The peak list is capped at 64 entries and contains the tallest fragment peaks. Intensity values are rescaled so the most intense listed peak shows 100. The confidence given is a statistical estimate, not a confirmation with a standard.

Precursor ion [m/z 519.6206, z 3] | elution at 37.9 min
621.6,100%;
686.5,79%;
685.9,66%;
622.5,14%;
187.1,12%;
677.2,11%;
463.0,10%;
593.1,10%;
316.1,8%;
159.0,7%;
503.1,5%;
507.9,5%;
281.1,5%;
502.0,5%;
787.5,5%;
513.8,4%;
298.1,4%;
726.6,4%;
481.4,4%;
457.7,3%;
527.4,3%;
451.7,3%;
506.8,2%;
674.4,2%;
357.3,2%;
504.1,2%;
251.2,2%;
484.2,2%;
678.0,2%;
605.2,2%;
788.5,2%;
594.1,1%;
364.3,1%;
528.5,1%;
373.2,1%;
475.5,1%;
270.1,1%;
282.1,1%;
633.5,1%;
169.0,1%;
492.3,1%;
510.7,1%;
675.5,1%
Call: DAEGFIHLFGLPLK
Confidence: 0.99
Close rivals: n/a
Elemental formula: C75H113N17O19
Theoretical neutral mass: 1555.8399 Da
Matched intensity: 60%
Cleavages seen: 8 of 13
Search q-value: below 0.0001
Source protein: Argininosuccinate synthase (argG, A0A1H0N1J3)
Location: 379-392
Precursor neutral mass: 1555.840 Da
Stretches of unproven order: D1-A2, F5-I6, G10-L11, P12-K14
Peak identities:
621.6,100% <y11++>;
686.5,79% <none>;
685.9,66% <y12++>;
622.5,14% <none>;
187.1,12% <b2+>;
677.2,11% <y12-H2O++>;
463.0,10% <y8++>;
593.1,10% <y10++>;
316.1,8% <b3+>;
159.0,7% <none>;
503.1,5% <none>;
507.9,5% <none>;
281.1,5% <none>;
502.0,5% <none>;
787.5,5% <y7+>;
513.8,4% <none>;
298.1,4% <b3-H2O+>;
726.6,4% <none>;
481.4,4% <none>;
457.7,3% <none>;
527.4,3% <y5+>;
451.7,3% <none>;
506.8,2% <b9-H2O++>;
674.4,2% <y6+>;
357.3,2% <y3+>;
504.1,2% <none>;
251.2,2% <none>;
484.2,2% <none>;
678.0,2% <none>;
605.2,2% <none>;
788.5,2% <y7+ 13C>;
594.1,1% <none>;
364.3,1% <none>;
528.5,1% <y5+ 13C>;
373.2,1% <b4+>;
475.5,1% <none>;
270.1,1% <none>;
282.1,1% <none>;
633.5,1% <none>;
169.0,1% <none>;
492.3,1% <none>;
510.7,1% <none>;
675.5,1% <y6+ 13C>

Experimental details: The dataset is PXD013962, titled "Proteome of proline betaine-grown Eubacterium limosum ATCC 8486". Organism: Eubacterium limosum. Sample conditions: strain: ATCC 8486; material: cells; medium: defined medium with 50 mM proline betaine; treatment: growth substrate proline betaine. Protein digestion was performed with trypsin. The measurements were made on Orbitrap Fusion. The fragment scans are low resolution (about ±0.5 m/z).